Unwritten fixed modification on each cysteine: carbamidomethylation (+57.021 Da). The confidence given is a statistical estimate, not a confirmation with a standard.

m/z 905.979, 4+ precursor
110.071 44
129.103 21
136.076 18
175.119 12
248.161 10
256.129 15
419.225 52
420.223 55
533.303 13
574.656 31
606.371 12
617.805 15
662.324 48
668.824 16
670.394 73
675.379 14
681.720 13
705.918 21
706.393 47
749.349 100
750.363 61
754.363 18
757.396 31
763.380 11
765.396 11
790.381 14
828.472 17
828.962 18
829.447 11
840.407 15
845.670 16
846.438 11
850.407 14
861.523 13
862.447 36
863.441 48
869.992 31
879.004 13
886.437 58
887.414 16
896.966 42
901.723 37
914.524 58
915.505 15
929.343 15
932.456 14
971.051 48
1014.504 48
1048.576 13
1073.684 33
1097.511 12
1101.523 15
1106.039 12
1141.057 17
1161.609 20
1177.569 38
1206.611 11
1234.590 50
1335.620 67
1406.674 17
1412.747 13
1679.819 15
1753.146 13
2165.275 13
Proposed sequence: KLHGLQAILVHEASGTTAITATATGYQESHLSSAR at M+1
Conf.: 90%
Next best: none
Modifications: none
Theoretical neutral mass: 3618.8754 Da
Share of listed intensity explained: 50%
Protein: Nuclear pore membrane glycoprotein 210 (NUP210, Q8TEM1)
Position in protein: 838-872
Organism: Homo sapiens
Matched peaks: 110.071 (imm H), 136.076 (imm Y), 175.119 (y1), 420.223 (y4), 533.303 (y5), 617.805 (y11++), 670.394 (b12++), 705.918 (b13++), 754.363 (y14++), 757.396 (y7), 828.472 (b16++), 840.407 (y16++), 861.523 (b8), 869.992 (b17-H2O++), 879.004 (b17++), 886.437 (y8), 914.524 (b18++), 932.456 (y18++), 971.051 (b19++), 1014.504 (y9), 1048.576 (b21-NH3++), 1073.684 (b10), 1141.057 (y23++), 1177.569 (y10), 1234.590 (y11), 1335.620 (y12), 1406.674 (y13), 1679.819 (y16)

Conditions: Organism of origin: Homo sapiens. The proteins had been digested by trypsin. Fragmented by HCD.